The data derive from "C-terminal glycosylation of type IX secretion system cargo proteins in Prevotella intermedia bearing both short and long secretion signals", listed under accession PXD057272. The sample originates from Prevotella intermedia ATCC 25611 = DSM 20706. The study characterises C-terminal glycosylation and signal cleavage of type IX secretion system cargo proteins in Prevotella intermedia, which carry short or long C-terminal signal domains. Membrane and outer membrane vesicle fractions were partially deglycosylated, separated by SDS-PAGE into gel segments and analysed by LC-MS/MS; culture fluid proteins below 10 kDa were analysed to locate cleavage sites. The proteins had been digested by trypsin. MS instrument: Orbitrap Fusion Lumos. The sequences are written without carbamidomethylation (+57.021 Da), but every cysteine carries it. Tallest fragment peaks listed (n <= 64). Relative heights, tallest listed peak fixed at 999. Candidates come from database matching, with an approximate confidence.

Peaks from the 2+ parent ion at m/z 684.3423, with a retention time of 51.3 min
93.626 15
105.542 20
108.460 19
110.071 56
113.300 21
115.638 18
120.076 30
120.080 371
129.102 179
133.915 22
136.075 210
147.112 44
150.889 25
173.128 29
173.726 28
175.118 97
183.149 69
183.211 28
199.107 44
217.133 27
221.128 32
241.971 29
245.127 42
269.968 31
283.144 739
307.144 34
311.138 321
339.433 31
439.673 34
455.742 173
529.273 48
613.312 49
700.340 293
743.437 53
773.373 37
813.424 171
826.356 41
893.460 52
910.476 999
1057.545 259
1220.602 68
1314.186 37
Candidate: FYFPLSFQYR 99%
Mods: none; Monoisotopic mass: 1366.6710 Da; Intensity explained: 79%; Cleavages seen: 7 of 9; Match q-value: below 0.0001; Protein's organism: Prevotella intermedia; Precursor neutral mass: 1366.670 Da; Residues the ladder does not order: F7-Y9
Matched peaks: 175.118 = y1; 613.312 = y4; 700.340 = y5; 813.424 = y6; 910.476 = y7; 455.742 = y7++; 1057.545 = y8; 529.273 = y8++; 1220.602 = y9; 311.138 = b2; 283.144 = a2; 217.133 = FP-CO internal; 245.127 = FP internal; 120.080 = imm(F); 136.075 = imm(Y)